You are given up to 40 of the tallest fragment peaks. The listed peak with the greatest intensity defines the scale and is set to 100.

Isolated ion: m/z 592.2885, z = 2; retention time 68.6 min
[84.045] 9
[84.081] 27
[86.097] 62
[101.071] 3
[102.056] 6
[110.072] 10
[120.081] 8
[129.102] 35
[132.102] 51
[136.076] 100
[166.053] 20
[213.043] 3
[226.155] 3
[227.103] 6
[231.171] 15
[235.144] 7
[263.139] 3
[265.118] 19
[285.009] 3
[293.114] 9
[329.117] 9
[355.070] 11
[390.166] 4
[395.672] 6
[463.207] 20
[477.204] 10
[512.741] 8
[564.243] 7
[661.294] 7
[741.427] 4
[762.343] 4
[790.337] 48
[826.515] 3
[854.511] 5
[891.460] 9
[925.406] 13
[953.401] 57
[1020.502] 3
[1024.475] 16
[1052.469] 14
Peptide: YEDRPEYVL
Certainty: 99%
Molecular formula: C54H78N12O18 | Calculated mass: 1182.5557 Da | Precursor error: +5.7 ppm | Intensity explained: 74% | Backbone bonds with an ion: 7 of 8 | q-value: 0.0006 | Species: Homo sapiens
Matched peaks: 136.076 -> imm. Y; 86.097 -> imm. L/I; 953.401 -> b7; 132.102 -> y1; 790.337 -> b6; 265.118 -> a2; 1024.475 -> a8; 231.171 -> y2; 1052.469 -> b8; 925.406 -> a7; 477.204 -> b7++; 891.460 -> y7; 293.114 -> b2; 84.045 -> imm. E-H2O; 661.294 -> b5; 235.144 -> internal-YV-CO; 564.243 -> b4; 395.672 -> b6++; 102.056 -> imm. E; 227.103 -> internal-PE; 762.343 -> a6; 390.166 -> internal-PEY; 263.139 -> internal-YV; 1020.502 -> y8

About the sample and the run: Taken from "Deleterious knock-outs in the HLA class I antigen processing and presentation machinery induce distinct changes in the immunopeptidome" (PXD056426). The sample analysed here came from Homo sapiens. HLA-I complexes immunoprecipitated with cross-linked W6/32 antibody from 10^8 cells, C18 desalting, iRT spike-in; Easy-nLC 1200 with 450 mm C18 column, 120 min gradient, Q Exactive HF-X, DDA Top20 and DIA. Protease: none. MS2 fragmentation method: HCD.